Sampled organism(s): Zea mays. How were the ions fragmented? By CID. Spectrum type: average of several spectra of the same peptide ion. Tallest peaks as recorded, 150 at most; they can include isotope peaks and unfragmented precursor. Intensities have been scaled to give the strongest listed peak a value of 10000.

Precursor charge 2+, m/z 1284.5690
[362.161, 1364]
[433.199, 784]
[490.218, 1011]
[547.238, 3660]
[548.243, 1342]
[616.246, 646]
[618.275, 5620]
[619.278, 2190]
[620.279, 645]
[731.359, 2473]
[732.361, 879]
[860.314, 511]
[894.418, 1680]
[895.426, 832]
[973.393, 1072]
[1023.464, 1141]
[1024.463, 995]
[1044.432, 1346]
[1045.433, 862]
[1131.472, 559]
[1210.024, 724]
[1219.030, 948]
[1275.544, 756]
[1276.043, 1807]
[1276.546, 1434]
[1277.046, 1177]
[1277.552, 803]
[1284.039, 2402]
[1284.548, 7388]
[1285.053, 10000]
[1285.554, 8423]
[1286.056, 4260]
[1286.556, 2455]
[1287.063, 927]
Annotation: 362.161 [y3], 433.199 [y4], 490.218 [y5], 547.238 [y6], 618.275 [y7], 731.359 [y8], 894.418 [y9], 1023.464 [y10], 616.246 [b5], 860.314 [b7], 973.393 [b8], 1044.432 [b9], 1131.472 [b10], 1210.024 [b23-NH3++], 1275.544 [precursor-H2O++], 1276.043 [precursor-NH3++], 1284.548 [precursor++], 548.243 [y6 iso1], 619.278 [y7 iso1], 620.279 [y7 iso2], 732.361 [y8 iso1], 895.426 [y9 iso1], 1024.463 [y10 iso1], 1045.433 [b9 iso1], 1276.546 [precursor-NH3++ iso1], 1277.046 [precursor-NH3++ iso2], 1277.552 [precursor-NH3++ iso3], 1285.053 [precursor++ iso1], 1285.554 [precursor++ iso2], 1286.056 [precursor++ iso3]
Putative peptide: HSPMYDELASNSNVEYIAGGATQN (confidence 0.99)
Modified residues: none | Formula: C108H162N30O41S | Calculated mass: 2567.1234 Da | Explained intensity: 91%